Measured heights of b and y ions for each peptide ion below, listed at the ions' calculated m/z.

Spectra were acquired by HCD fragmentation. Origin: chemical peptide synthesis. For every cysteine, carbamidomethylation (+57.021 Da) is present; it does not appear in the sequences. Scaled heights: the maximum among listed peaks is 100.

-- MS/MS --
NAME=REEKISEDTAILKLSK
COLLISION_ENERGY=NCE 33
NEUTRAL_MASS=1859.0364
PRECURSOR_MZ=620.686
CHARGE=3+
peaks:
147.11 = 100 "y1"
234.14 = 90 "y2"
286.15 = 9 "b2"
328.69 = 17 "b5(2+)"
347.23 = 42 "y3"
415.19 = 29 "b3"
436.73 = 9 "b7(2+)"
475.32 = 36 "y4"
494.24 = 45 "b8(2+)"
543.29 = 77 "b4"
580.28 = 30 "b10(2+)"
588.41 = 69 "y5"
636.83 = 14 "b11(2+)"
656.37 = 30 "b5"
701.49 = 40 "y6"
743.40 = 11 "b6"
772.53 = 33 "y7"
813.96 = 12 "b14(2+)"
872.45 = 15 "b7"
873.58 = 19 "y8"
987.47 = 24 "b8"
1159.56 = 10 "b10"

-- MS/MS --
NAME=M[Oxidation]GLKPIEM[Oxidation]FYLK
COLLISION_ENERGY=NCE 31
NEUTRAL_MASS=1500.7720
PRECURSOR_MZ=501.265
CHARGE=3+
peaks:
147.11 = 100 "y1"
205.06 = 7 "b2"
260.20 = 45 "y2"
318.15 = 15 "b3"
328.69 = 5 "b6(2+)"
359.19 = 8 "y5(2+)"
393.21 = 6 "b7(2+)"
423.26 = 23 "y3"
446.24 = 5 "b4"
466.73 = 15 "b8(2+)"
528.78 = 28 "y8(2+)"
540.27 = 5 "b9(2+)"
570.33 = 51 "y4"
592.82 = 29 "y9(2+)"
621.80 = 4 "b10(2+)"
656.38 = 10 "b6"
677.88 = 19 "y11(2+)"
717.36 = 35 "y5"
785.42 = 17 "b7"
846.41 = 28 "y6"
932.46 = 11 "b8"
959.49 = 7 "y7"
1056.54 = 37 "y8"
1079.53 = 7 "b9"

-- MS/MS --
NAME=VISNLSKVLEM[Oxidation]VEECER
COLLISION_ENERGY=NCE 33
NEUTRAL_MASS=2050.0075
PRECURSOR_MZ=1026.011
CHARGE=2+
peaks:
175.12 = 43 "y1"
213.16 = 48 "b2"
414.23 = 53 "b4"
464.19 = 19 "y3"
527.32 = 48 "b5"
593.23 = 39 "y4"
719.34 = 15 "y11(2+)"
722.28 = 47 "y5"
742.45 = 20 "b7"
762.86 = 36 "y12(2+)"
821.35 = 42 "y6"
841.51 = 80 "b8"
919.93 = 65 "y15(2+)"
968.38 = 45 "y7"
1097.42 = 56 "y8"
1210.51 = 100 "y9"
1309.58 = 60 "y10"
1524.70 = 19 "y12"

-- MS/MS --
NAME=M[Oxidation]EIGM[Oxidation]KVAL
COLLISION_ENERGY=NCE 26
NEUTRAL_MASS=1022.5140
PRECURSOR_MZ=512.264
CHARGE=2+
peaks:
132.10 = 45 "y1"
203.14 = 78 "y2"
277.09 = 78 "b2"
361.66 = 6 "b6(2+)"
374.23 = 8 "y7(2+)"
390.17 = 89 "b3"
411.20 = 37 "b7(2+)"
430.30 = 17 "y4"
446.72 = 71 "b8(2+)"
577.34 = 8 "y5"
594.23 = 11 "b5"
634.36 = 100 "y6"
722.32 = 21 "b6"
747.44 = 83 "y7"
821.39 = 81 "b7"
876.49 = 12 "y8"
892.43 = 37 "b8"